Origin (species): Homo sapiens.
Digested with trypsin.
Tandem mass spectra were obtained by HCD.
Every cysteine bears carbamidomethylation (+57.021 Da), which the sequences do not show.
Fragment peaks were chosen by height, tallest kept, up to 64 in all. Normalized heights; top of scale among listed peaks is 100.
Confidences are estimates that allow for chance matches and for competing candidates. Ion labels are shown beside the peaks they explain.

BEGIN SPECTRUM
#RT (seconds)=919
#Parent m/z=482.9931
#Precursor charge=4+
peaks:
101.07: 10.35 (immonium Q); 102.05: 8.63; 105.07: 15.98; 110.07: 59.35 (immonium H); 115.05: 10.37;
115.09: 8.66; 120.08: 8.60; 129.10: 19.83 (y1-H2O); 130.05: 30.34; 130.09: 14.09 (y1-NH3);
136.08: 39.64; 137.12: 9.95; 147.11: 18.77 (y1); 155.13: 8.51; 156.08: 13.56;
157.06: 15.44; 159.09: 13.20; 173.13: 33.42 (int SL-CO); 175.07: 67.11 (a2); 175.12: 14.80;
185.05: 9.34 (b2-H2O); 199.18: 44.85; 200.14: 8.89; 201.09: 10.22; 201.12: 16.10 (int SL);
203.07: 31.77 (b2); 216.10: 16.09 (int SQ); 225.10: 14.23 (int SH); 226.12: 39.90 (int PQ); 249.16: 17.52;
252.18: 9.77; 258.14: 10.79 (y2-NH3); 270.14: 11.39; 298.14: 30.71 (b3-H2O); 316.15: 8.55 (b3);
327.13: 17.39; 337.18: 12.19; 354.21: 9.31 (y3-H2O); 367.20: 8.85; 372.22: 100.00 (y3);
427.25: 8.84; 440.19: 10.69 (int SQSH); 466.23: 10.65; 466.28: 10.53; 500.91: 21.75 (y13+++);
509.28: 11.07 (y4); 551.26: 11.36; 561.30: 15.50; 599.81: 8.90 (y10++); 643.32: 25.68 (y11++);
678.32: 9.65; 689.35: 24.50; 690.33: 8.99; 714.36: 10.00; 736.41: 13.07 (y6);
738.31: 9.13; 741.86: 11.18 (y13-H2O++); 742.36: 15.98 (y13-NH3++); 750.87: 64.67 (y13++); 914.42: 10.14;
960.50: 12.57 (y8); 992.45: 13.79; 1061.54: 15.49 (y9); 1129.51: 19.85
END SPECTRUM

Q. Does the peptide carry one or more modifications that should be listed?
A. The answer is no.

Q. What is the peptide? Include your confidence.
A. DSLISQSHTSHNLHPQK, 99%